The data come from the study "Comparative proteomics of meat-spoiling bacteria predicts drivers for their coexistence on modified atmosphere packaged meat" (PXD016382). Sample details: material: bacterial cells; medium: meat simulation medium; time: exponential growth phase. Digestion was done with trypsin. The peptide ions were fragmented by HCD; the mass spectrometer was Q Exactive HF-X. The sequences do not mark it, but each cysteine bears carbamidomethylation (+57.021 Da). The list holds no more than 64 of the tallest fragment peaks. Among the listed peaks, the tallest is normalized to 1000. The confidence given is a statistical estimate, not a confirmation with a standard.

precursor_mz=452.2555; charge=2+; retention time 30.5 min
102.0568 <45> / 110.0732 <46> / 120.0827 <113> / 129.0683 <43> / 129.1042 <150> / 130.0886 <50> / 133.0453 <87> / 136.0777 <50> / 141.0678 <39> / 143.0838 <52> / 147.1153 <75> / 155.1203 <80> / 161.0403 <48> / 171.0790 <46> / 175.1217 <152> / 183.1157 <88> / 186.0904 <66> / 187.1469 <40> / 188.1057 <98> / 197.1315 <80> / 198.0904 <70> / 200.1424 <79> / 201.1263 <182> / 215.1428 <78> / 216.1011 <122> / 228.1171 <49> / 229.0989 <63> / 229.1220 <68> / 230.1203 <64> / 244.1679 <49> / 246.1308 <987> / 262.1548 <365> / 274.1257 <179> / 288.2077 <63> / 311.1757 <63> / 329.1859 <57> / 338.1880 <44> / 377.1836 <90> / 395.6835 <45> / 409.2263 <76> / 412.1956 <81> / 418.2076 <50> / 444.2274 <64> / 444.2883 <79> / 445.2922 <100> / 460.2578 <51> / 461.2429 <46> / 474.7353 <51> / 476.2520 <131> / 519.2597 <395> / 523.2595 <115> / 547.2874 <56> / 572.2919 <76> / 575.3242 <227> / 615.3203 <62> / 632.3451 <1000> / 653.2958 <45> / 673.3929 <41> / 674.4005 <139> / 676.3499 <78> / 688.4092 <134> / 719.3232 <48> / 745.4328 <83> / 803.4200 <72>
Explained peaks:
y1 +R: 175.1217
y2 +S: 262.1548
y3 +N[Deamidated]: 377.1836
y4 +V: 476.2520
y5 +V: 575.3242
y6 +I: 688.4092
b2 +NT: 216.1011
b3 +I: 329.1859
y4-NH3 2+: 230.1203
b2-H2O: 198.0904
b3-H2O: 311.1757
a2: 188.1057
Best match: NTIVVN[Deamidated]SR
Confidence: firm, 99%
Chemical formula: C37H66N12O14
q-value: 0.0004
Residues the ladder does not order: N1-T2